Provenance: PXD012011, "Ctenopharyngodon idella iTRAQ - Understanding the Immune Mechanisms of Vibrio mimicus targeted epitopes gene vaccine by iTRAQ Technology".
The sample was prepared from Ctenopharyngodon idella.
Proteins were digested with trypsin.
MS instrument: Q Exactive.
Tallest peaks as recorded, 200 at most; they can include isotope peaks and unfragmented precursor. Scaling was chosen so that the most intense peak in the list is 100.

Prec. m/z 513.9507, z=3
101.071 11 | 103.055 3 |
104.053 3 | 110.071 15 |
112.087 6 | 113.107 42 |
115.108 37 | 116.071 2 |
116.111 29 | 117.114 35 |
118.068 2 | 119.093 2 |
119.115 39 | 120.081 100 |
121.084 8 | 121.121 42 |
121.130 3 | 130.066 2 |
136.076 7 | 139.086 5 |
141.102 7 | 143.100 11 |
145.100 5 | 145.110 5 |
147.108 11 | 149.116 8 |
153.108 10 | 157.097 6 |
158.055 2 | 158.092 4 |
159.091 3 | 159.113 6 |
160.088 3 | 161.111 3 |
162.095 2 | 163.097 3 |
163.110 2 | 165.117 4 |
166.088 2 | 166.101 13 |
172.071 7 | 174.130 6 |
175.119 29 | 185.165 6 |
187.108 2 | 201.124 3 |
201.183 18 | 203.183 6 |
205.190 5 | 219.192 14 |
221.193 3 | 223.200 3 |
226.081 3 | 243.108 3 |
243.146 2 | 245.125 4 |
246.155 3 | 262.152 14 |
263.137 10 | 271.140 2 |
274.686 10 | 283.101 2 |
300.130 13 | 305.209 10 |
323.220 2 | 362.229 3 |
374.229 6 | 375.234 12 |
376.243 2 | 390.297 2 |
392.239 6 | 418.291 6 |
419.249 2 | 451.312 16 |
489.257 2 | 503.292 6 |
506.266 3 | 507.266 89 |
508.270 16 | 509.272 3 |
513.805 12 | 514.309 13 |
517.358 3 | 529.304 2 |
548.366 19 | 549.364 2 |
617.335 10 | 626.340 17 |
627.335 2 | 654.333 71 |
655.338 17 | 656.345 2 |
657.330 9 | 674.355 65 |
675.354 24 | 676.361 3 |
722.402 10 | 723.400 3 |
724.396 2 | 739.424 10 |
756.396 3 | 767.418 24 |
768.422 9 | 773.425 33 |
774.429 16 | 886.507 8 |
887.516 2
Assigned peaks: b2 507.266, b3 654.333, y6 674.355, reporter 121.121, reporter 113.107, reporter 119.115, reporter 115.108, reporter 117.114, y7 773.425, reporter 116.111, y1 175.119, y6 isotope 675.354, b4 767.418, b3 isotope 655.338, a3 626.340, b2 isotope 508.270, y7 isotope 774.429, y2 262.152, int. GNQ 300.130, y3 375.234, imm. Q 101.071, intact tag 305.209, a4 739.424, y5 617.335, y6-NH3 657.330, b4 isotope 768.422, y8 886.507, int. GN 172.071, int. VG 157.097, imm. R-NH3 112.087, b1 392.239, y4 503.292, y1-NH3 158.092, y2-NH3 245.125, b2 2nd isotope 509.272, y6 2nd isotope 676.361, y7-NH3 756.396, int. NQ 243.108, int. LS 201.124, b2-H2O 489.257, y4-H2O++ 243.146, y8 isotope 887.516, b3 2nd isotope 656.345, int. VGN 271.140
Top candidate: (itraq8)-SDFLVGNQLSR, 99%
Modifications: an iTRAQ 8-plex tag on the N-terminus
Theoretical neutral mass: 1538.8360 Da
Error: -3.7 ppm
From protein: glutathione transferase (A1E2D1)
Protein positions: 73-83
Stretches of unproven order: none